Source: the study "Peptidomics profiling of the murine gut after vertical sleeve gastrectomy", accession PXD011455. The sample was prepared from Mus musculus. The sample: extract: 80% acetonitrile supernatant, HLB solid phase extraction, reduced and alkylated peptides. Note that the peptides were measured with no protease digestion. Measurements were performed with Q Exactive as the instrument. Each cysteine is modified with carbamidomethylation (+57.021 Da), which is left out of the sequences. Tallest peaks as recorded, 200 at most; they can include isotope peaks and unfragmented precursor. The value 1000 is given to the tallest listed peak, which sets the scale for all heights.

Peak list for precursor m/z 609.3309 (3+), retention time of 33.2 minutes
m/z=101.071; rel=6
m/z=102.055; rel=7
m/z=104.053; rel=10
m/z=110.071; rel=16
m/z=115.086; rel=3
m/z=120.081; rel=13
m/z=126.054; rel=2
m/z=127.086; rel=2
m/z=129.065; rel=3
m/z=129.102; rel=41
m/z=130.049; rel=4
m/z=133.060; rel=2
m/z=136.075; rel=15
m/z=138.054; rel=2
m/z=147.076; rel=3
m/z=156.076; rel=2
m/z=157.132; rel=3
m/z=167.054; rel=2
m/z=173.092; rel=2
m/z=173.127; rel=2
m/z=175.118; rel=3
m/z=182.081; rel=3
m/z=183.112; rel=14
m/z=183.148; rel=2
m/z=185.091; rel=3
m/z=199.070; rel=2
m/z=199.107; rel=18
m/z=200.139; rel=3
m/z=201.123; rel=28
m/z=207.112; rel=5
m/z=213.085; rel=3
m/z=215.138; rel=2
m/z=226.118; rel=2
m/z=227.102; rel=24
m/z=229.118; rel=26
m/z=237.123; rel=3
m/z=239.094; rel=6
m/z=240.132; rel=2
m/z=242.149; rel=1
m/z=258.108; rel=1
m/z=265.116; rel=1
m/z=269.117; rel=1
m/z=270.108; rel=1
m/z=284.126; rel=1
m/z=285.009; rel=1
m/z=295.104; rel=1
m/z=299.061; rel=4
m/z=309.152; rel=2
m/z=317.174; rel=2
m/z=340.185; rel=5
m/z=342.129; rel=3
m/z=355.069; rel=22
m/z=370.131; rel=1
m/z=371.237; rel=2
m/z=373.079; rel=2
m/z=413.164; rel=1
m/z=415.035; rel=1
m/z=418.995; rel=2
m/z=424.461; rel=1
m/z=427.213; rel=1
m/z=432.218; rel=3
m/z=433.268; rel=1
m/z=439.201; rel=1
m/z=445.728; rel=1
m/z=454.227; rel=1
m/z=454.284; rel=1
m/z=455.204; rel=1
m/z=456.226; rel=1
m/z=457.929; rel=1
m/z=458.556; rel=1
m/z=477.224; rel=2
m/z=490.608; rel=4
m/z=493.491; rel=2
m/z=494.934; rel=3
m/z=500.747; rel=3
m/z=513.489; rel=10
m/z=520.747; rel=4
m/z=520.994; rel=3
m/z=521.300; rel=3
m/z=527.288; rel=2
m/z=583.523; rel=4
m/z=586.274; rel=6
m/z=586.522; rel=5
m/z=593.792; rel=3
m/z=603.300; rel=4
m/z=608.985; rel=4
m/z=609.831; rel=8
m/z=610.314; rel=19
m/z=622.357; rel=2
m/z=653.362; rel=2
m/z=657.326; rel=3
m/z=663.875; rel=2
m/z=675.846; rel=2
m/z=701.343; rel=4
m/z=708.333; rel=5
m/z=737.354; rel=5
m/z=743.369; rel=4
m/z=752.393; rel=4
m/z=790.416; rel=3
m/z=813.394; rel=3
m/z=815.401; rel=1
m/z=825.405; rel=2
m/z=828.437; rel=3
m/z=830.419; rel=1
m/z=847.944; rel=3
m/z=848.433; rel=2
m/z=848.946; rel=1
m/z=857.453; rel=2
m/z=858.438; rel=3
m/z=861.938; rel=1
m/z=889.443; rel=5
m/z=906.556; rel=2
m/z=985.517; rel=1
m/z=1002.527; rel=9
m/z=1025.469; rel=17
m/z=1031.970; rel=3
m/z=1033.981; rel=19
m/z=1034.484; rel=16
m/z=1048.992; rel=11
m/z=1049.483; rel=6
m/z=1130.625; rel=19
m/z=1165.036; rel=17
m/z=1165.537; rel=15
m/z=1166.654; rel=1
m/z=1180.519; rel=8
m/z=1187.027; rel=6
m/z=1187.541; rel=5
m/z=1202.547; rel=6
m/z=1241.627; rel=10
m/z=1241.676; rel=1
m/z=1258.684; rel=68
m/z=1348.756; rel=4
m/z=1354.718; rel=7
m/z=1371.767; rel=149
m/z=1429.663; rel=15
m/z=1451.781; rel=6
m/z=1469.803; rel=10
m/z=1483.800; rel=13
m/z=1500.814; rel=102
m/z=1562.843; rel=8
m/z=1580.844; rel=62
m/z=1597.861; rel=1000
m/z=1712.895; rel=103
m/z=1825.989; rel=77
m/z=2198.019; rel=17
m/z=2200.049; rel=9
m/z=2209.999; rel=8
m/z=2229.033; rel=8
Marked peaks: [(147.076, "y1+ +Q"), (432.218, "y3+ +RE"), (889.443, "y7+"), (1002.527, "y8+ +I"), (1130.625, "y9+ +K"), (1258.684, "y10+ +Q"), (1371.767, "y11+ +I"), (1500.814, "y12+ +E"), (1597.861, "y13+ +P"), (1712.895, "y14+ +D"), (229.118, "b2+ +ID"), (129.065, "y1-H2O+"), (130.049, "y1-NH3+"), (258.108, "y2-H2O+"), (1580.844, "y13-NH3+"), (847.944, "y14-H2O++"), (848.433, "y14-NH3++"), (201.123, "a2+"), (173.092, "int TA"), (185.091, "int DP-CO"), (199.107, "int PE-CO"), (213.085, "int DP"), (227.102, "int PE"), (242.149, "int IQ"), (340.185, "int PEI"), (342.129, "int DPE"), (371.237, "int IRT"), (101.071, "Q immonium"), (102.055, "E immonium")]
Interpretation: IDPEIQKIRTAEREQ [0.90]
Modified residues: none
Formula: C77H132N24O27
Monoisotopic mass: 1824.9694 Da
Precursor error: +0.8 ppm
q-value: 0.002
Protein: Keratin, type II cytoskeletal 4 (Krt4, P07744)
Species: Mus musculus
Observed mass: 1824.971 Da
Residues whose order the peaks leave open: R9-E12, R13-E14